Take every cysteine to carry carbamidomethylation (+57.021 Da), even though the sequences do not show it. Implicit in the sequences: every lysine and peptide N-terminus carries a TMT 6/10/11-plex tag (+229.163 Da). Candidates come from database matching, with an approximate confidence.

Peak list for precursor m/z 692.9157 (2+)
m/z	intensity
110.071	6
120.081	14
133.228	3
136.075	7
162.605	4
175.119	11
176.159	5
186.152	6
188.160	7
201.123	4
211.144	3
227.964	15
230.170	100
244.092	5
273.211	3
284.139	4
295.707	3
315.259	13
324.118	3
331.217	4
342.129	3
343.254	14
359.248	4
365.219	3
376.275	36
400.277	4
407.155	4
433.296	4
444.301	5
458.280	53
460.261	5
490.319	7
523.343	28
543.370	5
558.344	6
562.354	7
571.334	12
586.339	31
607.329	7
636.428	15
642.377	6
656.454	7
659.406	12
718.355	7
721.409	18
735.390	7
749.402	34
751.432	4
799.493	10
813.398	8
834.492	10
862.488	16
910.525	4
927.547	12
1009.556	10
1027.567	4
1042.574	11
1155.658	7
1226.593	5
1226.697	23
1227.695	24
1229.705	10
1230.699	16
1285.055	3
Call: LDQYLFK
Match confidence: very strong, 99%
PTMs: only the fixed ones | Formula: C61[13C]8H107N11[15N]2O16 | Precursor error: +0.0 ppm | Bonds covered: 6 of 6 | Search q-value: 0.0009 | From protein: E3 SUMO-protein ligase RanBP2 (Nup358, A0A0B4K7J2) | Organism: Drosophila melanogaster
Fragment matches:
110.071	6	unknown
120.081	14	Imm-F
133.228	3	unknown
136.075	7	Imm-Y
162.605	4	unknown
175.119	11	unknown
176.159	5	unknown
186.152	6	unknown
188.160	7	unknown
201.123	4	unknown
211.144	3	unknown
227.964	15	unknown
230.170	100	tag ion
244.092	5	internal DQ
273.211	3	unknown
284.139	4	unknown
295.707	3	unknown
315.259	13	a1
324.118	3	unknown
331.217	4	unknown
342.129	3	unknown
343.254	14	b1
359.248	4	y1-NH3
365.219	3	unknown
376.275	36	y1
400.277	4	unknown
407.155	4	internal DQY
433.296	4	unknown
444.301	5	unknown
458.280	53	b2
460.261	5	unknown
490.319	7	unknown
523.343	28	y2
543.370	5	unknown
558.344	6	a3
562.354	7	unknown
571.334	12	unknown
586.339	31	b3
607.329	7	unknown
636.428	15	y3
642.377	6	unknown
656.454	7	unknown
659.406	12	unknown
718.355	7	unknown
721.409	18	a4
735.390	7	unknown
749.402	34	b4
751.432	4	unknown
799.493	10	y4
813.398	8	unknown
834.492	10	a5
862.488	16	b5
910.525	4	y5-NH3
927.547	12	y5
1009.556	10	b6
1027.567	4	unknown
1042.574	11	y6
1155.658	7	unknown
1226.593	5	unknown
1226.697	23	unknown
1227.695	24	unknown
1229.705	10	unknown
1230.699	16	unknown
1285.055	3	unknown

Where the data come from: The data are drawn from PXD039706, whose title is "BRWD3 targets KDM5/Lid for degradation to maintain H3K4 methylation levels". Taxon: Drosophila melanogaster. Protein digestion was performed with trypsin. The mass spectrometer used was Orbitrap Fusion, with HCD as the fragmentation method.